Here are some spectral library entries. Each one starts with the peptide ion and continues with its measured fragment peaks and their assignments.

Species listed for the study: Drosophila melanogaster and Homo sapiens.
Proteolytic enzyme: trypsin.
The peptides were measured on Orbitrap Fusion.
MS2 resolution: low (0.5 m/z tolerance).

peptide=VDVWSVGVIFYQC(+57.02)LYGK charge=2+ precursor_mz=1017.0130
    mz 129.08 intens 16 (y1-H2O)
    mz 130.05 intens 16 (y1-NH3)
    mz 136.10 intens 23 (imm(Y))
    mz 159.05 intens 94 (imm(W))
    mz 187.03 intens 42 (a2)
    mz 203.99 intens 31 (y2)
    mz 215.10 intens 42 (b2)
    mz 256.08 intens 25
    mz 257.17 intens 17
    mz 258.03 intens 17
    mz 274.08 intens 18
    mz 286.15 intens 33 (a3)
    mz 314.11 intens 74 (b3)
    mz 315.13 intens 15
    mz 353.19 intens 17
    mz 355.10 intens 50
    mz 356.19 intens 25
    mz 367.20 intens 46 (y3)
    mz 373.20 intens 20
    mz 383.11 intens 67
    mz 384.05 intens 34
    mz 401.13 intens 20
    mz 402.12 intens 15
    mz 424.15 intens 15
    mz 438.04 intens 21
    mz 438.91 intens 19
    mz 452.13 intens 32
    mz 454.17 intens 25
    mz 470.03 intens 45
    mz 472.15 intens 21 (a4)
    mz 480.14 intens 37 (y4)
    mz 482.17 intens 45 (b4-H2O)
    mz 488.12 intens 19
    mz 500.24 intens 38 (b4)
    mz 501.14 intens 15 (b4 iso1)
    mz 539.23 intens 25
    mz 551.38 intens 18
    mz 557.22 intens 16
    mz 559.10 intens 19 (a5)
    mz 569.21 intens 48 (b5-H2O)
    mz 587.17 intens 32 (b5)
    mz 588.09 intens 19
    mz 640.17 intens 78 (y5)
    mz 641.14 intens 35 (y5 iso1)
    mz 668.32 intens 21 (b6-H2O)
    mz 669.21 intens 15
    mz 686.44 intens 22
    mz 699.93 intens 22
    mz 725.20 intens 23 (b7-H2O)
    mz 743.29 intens 24 (b7)
    mz 751.16 intens 29 (y6-NH3)
    mz 768.26 intens 40 (y6)
    mz 824.21 intens 23
    mz 842.13 intens 18
    mz 931.28 intens 58 (y7)
    mz 932.42 intens 33 (y7 iso1)
    mz 939.22 intens 15
    mz 1078.35 intens 100 (y8)
    mz 1079.35 intens 52 (y8 iso1)
    mz 1191.44 intens 78 (y9)
    mz 1192.31 intens 42 (y9 iso1)
    mz 1193.40 intens 16
    mz 1347.56 intens 35 (y11)
    mz 1348.52 intens 24 (y11 iso1)
Match probability: 99%

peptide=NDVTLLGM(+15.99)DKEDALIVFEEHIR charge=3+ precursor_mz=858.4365
    mz 120.06 intens 23 (imm(F))
    mz 129.05 intens 43
    mz 175.06 intens 25 (y1)
    mz 185.00 intens 27
    mz 201.97 intens 19 (a2)
    mz 230.02 intens 75 (b2)
    mz 234.12 intens 26
    mz 242.02 intens 19
    mz 244.15 intens 36
    mz 260.96 intens 20
    mz 311.11 intens 18 (b3-H2O)
    mz 312.17 intens 20
    mz 329.04 intens 50 (b3)
    mz 354.07 intens 19
    mz 371.28 intens 22
    mz 412.16 intens 25 (b4-H2O)
    mz 415.65 intens 21 (y6++)
    mz 425.19 intens 34 (y3)
    mz 430.12 intens 37 (b4)
    mz 515.15 intens 20 (a5)
    mz 525.12 intens 22 (b5-H2O)
    mz 554.13 intens 27 (y4)
    mz 613.18 intens 49
    mz 614.22 intens 26
    mz 631.43 intens 19
    mz 656.40 intens 19 (b6)
    mz 658.29 intens 19
    mz 674.28 intens 29 (b12++)
    mz 683.23 intens 39 (y5)
    mz 692.07 intens 26
    mz 697.66 intens 19
    mz 709.52 intens 18
    mz 710.32 intens 20 (b13++)
    mz 731.27 intens 19
    mz 734.57 intens 19
    mz 741.32 intens 22
    mz 743.38 intens 23
    mz 779.79 intens 32
    mz 830.27 intens 100 (y6)
    mz 831.25 intens 49 (y6 iso1)
    mz 848.64 intens 26
    mz 862.48 intens 29
    mz 899.03 intens 20
    mz 912.44 intens 20
    mz 927.38 intens 21
    mz 929.33 intens 97 (y7)
    mz 930.40 intens 42 (y7 iso1)
    mz 931.30 intens 20
    mz 959.41 intens 66 (y16++)
    mz 960.36 intens 18
    mz 972.35 intens 29
    mz 984.07 intens 26
    mz 989.18 intens 22
    mz 1015.68 intens 20
    mz 1040.19 intens 19
    mz 1042.40 intens 59 (y8)
    mz 1043.35 intens 27 (y8 iso1)
    mz 1054.93 intens 21
    mz 1073.00 intens 24 (y18++)
    mz 1091.14 intens 22
    mz 1122.64 intens 23
    mz 1123.42 intens 46 (y19++)
    mz 1155.52 intens 21 (y9)
    mz 1262.42 intens 25
Match probability: 99%

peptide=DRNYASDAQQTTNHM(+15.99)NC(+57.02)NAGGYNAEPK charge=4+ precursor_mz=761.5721
    mz 129.13 intens 26
    mz 136.05 intens 26 (imm(Y))
    mz 147.07 intens 15 (y1)
    mz 185.97 intens 17
    mz 203.14 intens 15
    mz 244.19 intens 81 (y2)
    mz 245.13 intens 15
    mz 438.41 intens 23
    mz 444.10 intens 21 (y4)
    mz 447.10 intens 30 (b8++)
    mz 487.31 intens 14
    mz 511.24 intens 22
    mz 549.12 intens 29 (b4)
    mz 558.08 intens 18 (y5)
    mz 574.98 intens 23
    mz 592.09 intens 24
    mz 616.14 intens 16
    mz 617.14 intens 22
    mz 620.14 intens 49 (b5)
    mz 621.12 intens 28
    mz 625.87 intens 14 (b11++)
    mz 658.82 intens 16
    mz 663.25 intens 29
    mz 666.43 intens 17
    mz 703.66 intens 14
    mz 704.43 intens 18
    mz 707.27 intens 51 (b6)
    mz 712.56 intens 21
    mz 727.76 intens 16
    mz 728.96 intens 28
    mz 731.22 intens 17
    mz 734.49 intens 17
    mz 735.77 intens 15
    mz 737.18 intens 51 (b19+++)
    mz 752.60 intens 20
    mz 758.59 intens 17
    mz 778.28 intens 31 (y7)
    mz 779.09 intens 19 (y7 iso1)
    mz 789.93 intens 15 (y14++)
    mz 822.25 intens 94 (b7)
    mz 823.16 intens 31 (b7 iso1)
    mz 835.33 intens 100 (y8)
    mz 836.26 intens 36 (y8 iso1)
    mz 846.80 intens 14 (y15++)
    mz 877.34 intens 14
    mz 893.27 intens 45 (b8)
    mz 894.35 intens 33 (b8 iso1)
    mz 897.50 intens 19 (y16++)
    mz 901.50 intens 27
    mz 905.41 intens 25
    mz 906.28 intens 30 (y9)
    mz 907.19 intens 18 (y9 iso1)
    mz 916.26 intens 17
    mz 930.20 intens 16
    mz 932.96 intens 14
    mz 948.01 intens 37 (y17++)
    mz 971.36 intens 18
    mz 980.19 intens 20
    mz 985.92 intens 20
    mz 998.78 intens 21
    mz 1003.44 intens 38
    mz 1012.86 intens 16 (b17++)
    mz 1021.27 intens 26 (b9)
    mz 1022.33 intens 20 (b9 iso1)
Match probability: 99%